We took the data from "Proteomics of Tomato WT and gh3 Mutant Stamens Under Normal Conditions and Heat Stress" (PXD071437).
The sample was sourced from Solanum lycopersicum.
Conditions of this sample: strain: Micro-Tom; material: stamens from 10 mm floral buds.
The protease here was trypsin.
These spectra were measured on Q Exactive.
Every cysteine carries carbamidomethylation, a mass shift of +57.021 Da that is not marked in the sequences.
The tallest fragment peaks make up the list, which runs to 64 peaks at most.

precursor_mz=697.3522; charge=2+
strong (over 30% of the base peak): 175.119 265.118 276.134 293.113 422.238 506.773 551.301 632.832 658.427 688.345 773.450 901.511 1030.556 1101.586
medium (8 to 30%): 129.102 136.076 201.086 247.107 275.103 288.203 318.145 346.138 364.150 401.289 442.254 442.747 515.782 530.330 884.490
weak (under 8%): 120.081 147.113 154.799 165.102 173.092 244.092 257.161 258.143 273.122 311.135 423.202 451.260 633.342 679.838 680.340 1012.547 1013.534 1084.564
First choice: EYAEQDKELIR (0.99)
Modifications: none | Chemical formula: C60H96N16O22 | Theoretical neutral mass: 1392.6885 Da | Error: +1.0 ppm | Matched intensity: 84% | Bond coverage: 10 of 10 | Species: Solanum lycopersicum | Stretches of unproven order: none
Assignments: Imm-Y (136.076), int AE-CO (173.092), y1 (175.119), int AE (201.086), int QD (244.092), int KE (258.143), a2 (265.118), b2-H2O (275.103), y2 (288.203), b2 (293.113), b3-H2O (346.138), b3 (364.150), y3 (401.289), y7-H2O^2 (442.254), y7-NH3^2 (442.747), y7^2 (451.260), y8-H2O^2 (506.773), y8^2 (515.782), y4 (530.330), y9^2 (551.301), y10^2 (632.832), y5 (658.427), precursor-H2O^2 (688.345), y6 (773.450), y7-NH3 (884.490), y7 (901.511), y8-H2O (1012.547), y8-NH3 (1013.534), y8 (1030.556), y9-NH3 (1084.564), y9 (1101.586)